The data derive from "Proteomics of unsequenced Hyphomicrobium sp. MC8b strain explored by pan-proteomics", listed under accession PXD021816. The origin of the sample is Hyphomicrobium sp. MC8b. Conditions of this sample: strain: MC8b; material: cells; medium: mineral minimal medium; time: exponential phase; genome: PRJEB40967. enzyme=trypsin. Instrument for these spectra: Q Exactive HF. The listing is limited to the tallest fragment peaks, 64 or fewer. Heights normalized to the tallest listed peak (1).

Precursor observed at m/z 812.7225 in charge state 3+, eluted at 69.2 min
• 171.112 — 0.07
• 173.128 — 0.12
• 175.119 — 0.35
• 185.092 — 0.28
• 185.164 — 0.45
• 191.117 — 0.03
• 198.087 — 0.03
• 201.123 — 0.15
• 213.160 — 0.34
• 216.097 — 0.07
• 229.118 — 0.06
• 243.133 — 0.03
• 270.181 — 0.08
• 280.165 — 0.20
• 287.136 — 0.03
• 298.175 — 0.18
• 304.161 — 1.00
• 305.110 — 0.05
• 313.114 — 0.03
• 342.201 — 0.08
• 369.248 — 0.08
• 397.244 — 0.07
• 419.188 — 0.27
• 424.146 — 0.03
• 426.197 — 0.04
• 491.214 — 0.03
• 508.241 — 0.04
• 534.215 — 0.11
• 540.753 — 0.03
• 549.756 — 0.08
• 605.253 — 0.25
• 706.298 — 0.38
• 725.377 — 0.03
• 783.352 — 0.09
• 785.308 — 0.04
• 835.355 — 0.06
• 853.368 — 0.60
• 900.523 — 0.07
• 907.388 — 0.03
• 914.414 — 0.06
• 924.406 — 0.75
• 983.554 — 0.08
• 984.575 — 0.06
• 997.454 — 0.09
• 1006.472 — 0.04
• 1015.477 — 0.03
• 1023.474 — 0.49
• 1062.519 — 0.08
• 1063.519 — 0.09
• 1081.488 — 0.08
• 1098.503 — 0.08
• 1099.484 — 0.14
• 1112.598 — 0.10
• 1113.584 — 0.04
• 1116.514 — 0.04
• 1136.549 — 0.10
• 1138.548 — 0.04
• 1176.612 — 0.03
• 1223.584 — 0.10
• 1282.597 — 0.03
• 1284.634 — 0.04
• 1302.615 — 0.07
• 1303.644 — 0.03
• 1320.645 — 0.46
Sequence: VLENSEGANTTPSIVAFTADDER, probability 0.99
Modified residues: none | Theoretical neutral mass: 2435.1452 Da | Explained intensity: 83% | Stretches of unproven order: V1-L2, N4-N9
Peak assignments:
- 171.112: int. VA
- 173.128: int. SI-CO
- 175.119: y1
- 185.092: int. PS
- 185.164: a2
- 198.087: int. NT-H2O
- 201.123: int. SI
- 213.160: b2
- 216.097: int. NT
- 243.133: int. LE
- 280.165: int. PSI-H2O
- 287.136: y2-NH3
- 298.175: int. PSI
- 304.161: y2
- 342.201: b3
- 397.244: int. PSIV
- 419.188: y3
- 534.215: y4
- 605.253: y5
- 706.298: y6
- 783.352: b8-NH3
- 835.355: y7-H2O
- 853.368: y7
- 914.414: b9
- 924.406: y8
- 997.454: b10-H2O
- 1015.477: b10
- 1023.474: y9
- 1098.503: b11-H2O
- 1099.484: b11-NH3
- 1116.514: b11
- 1136.549: y10
- 1223.584: y11
- 1282.597: b13-H2O
- 1320.645: y12